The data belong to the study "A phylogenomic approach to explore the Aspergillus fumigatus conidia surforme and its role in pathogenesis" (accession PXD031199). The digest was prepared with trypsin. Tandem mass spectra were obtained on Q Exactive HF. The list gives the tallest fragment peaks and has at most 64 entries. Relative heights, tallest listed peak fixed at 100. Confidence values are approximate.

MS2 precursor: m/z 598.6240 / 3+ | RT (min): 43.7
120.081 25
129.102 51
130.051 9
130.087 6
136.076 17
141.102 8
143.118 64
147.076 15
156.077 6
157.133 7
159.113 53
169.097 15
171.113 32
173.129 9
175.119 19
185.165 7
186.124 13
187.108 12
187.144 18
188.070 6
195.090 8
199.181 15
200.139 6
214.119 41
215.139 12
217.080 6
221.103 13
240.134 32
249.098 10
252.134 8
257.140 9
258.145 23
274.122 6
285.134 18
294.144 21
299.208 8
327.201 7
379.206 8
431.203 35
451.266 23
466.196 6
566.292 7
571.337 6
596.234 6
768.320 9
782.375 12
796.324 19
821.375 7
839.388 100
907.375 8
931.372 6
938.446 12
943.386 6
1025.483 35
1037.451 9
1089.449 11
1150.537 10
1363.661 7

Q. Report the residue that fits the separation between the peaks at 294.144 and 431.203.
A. Observed 137.059, residue mass 137.059, matched to histidine (H).

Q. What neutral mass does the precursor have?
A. 1792.850 Da, from (m/z − 1.00728) × 3.

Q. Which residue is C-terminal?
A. Glutamine, Q.

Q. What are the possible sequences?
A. GGVLIQHGTGDDNVHFQ (confidence 99%)

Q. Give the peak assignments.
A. imm F = 120.081, y1-NH3 = 130.051, y1 = 147.076, a3 = 186.124, b3 = 214.119, y2 = 294.144, a4 = 299.208, b4 = 327.201, internal IQH = 379.206, y3 = 431.203, y8++ = 466.196, y14-NH3++ = 782.375, y8 = 931.372, y10 = 1089.449, b12 = 1150.537, b14 = 1363.661

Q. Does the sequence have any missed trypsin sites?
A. No missed sites.

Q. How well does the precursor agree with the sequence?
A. By calculation the m/z is 598.6237, which means an error of +0.5 ppm.